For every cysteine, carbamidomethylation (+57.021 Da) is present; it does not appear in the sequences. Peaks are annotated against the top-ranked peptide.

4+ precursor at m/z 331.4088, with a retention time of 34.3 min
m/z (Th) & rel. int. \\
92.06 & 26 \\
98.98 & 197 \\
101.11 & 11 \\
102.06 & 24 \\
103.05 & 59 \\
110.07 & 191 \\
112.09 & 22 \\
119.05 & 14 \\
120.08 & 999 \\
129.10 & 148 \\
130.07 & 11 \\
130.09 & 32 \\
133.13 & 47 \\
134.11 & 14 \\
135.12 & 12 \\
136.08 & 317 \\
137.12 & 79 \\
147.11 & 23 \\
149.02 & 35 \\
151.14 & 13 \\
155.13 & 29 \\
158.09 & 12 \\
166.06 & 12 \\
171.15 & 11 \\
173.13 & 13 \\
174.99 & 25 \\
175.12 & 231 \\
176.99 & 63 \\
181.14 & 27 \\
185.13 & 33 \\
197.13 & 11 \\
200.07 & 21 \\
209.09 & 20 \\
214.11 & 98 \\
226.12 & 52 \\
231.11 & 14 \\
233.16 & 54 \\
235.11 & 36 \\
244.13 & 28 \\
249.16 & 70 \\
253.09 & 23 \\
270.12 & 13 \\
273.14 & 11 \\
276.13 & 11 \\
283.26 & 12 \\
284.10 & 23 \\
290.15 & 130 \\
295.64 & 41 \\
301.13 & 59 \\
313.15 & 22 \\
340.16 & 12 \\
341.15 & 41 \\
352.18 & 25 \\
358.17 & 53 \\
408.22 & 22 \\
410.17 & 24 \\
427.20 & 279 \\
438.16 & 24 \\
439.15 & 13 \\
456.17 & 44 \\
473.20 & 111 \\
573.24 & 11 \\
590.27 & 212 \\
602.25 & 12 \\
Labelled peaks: 175.12 [y1 +R], 290.15 [y2 +D], 427.20 [y3 +H], 214.11 [y3^2], 590.27 [y4 +Y], 295.64 [y4^2], 352.18 [y5^2 +I], 244.13 [b2 +KD], 358.17 [b3 +N], 473.20 [b4 +D], 158.09 [y1-NH3], 573.24 [y4-NH3], 226.12 [b2-H2O], 340.16 [b3-H2O], 341.15 [b3-NH3], 456.17 [b4-NH3], 602.25 [b5-H2O], 101.11 [a1], 253.09 [HD internal], 273.14 [YH-CO internal], 301.13 [YH internal], 110.07 [imm(H)], 112.09 [imm(R-NH3)], 120.08 [imm(F)], 136.08 [imm(Y)]
Putative IDs:
* KDNDFIYHDR (0.99)
PTMs: none; Molecular formula: C58H83N17O19; Precursor error: +0.7 ppm; Protein match: Programmed cell death 6-interacting protein (PDCD6IP, Q8WUM4); Taxon: Homo sapiens; Residues the ladder does not order: K1-D2

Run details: The material is from Homo sapiens. Conditions of this sample: material: cultured cells; fraction: HILIC fraction 11. Protein digestion was performed with trypsin. The technique used to fragment the peptides was HCD.